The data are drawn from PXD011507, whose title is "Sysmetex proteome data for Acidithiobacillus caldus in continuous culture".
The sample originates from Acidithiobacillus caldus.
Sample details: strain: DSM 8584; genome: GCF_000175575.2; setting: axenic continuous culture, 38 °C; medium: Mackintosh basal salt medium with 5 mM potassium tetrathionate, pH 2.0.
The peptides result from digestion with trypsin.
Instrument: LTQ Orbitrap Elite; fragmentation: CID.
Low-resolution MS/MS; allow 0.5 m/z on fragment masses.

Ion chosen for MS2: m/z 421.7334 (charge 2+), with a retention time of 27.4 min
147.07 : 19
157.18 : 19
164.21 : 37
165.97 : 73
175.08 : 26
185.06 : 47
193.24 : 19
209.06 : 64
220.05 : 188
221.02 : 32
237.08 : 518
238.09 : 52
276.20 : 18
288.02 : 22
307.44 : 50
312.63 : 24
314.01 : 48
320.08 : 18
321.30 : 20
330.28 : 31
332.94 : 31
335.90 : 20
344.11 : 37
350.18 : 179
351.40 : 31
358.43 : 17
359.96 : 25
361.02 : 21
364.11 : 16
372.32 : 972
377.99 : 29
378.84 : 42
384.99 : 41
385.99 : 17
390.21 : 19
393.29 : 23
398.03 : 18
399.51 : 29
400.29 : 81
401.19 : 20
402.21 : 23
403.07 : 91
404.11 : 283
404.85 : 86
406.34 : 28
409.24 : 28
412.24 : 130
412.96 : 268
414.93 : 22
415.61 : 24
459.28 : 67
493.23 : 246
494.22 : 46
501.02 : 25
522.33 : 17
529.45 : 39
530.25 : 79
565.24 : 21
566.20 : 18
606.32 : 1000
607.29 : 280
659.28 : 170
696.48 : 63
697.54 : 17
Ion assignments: 147.07 [y1]; 493.23 [y5]; 606.32 [y6]; 372.32 [y7^2]; 237.08 [b2]; 350.18 [b3]; 565.24 [b6]; 696.48 [b7]; 220.05 [b2-NH3]; 209.06 [a2]; 409.24 [a4]; 412.96 [prec-H2O^2]; 494.22 [y5 13C]; 607.29 [y6 13C]; 697.54 [b7 13C]
Match: VHLSAGMK
Confidence in the match: 0.99
Close rivals: none close
Calculated mass: 841.4480 Da
Precursor error: +5.0 ppm
Matched intensity: 64%
Backbone bonds with an ion: 5 of 7
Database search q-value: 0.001
Protein match: Pyrrolo-quinoline quinone repeat domain-containing protein (BAE27_10565, A0A1E7YL61)
Position in protein: 403-410
Taxon: Acidithiobacillus caldus
Order not fixed by the main ion series: S4-G6